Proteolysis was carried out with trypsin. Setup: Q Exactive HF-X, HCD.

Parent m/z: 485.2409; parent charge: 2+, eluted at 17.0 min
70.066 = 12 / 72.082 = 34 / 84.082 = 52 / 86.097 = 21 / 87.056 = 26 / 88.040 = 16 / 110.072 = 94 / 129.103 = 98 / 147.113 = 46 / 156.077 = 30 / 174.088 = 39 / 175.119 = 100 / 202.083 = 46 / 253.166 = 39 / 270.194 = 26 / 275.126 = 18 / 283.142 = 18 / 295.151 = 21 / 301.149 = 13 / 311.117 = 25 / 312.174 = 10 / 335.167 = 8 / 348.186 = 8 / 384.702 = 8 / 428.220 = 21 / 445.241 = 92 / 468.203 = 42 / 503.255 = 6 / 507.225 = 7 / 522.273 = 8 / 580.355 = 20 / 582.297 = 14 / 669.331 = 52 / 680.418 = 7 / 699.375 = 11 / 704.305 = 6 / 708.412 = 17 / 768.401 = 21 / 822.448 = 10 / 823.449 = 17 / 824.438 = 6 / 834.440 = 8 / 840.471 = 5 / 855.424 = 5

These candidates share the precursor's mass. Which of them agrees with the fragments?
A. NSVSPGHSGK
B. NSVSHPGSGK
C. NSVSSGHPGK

Result: B, NSVSHPGSGK. Matched b and y ions: 10 for A, 12 for B and 10 for C.

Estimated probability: 99%
Fragment annotation: {"imm P": 70.066, "imm V": 72.082, "imm K-17": 84.082, "a1": 87.056, "imm H": 110.072, "y1-18": 129.103, "y1": 147.113, "a2": 174.088, "b2": 202.083, "b3-18": 283.142, "b3": 301.149, "y7^2": 335.167, "y4": 348.186, "y8^2": 384.702, "y9^2": 428.220, "y5": 445.241, "b5-18": 507.225, "y6": 582.297, "y7": 669.331, "y8": 768.401, "y9": 855.424}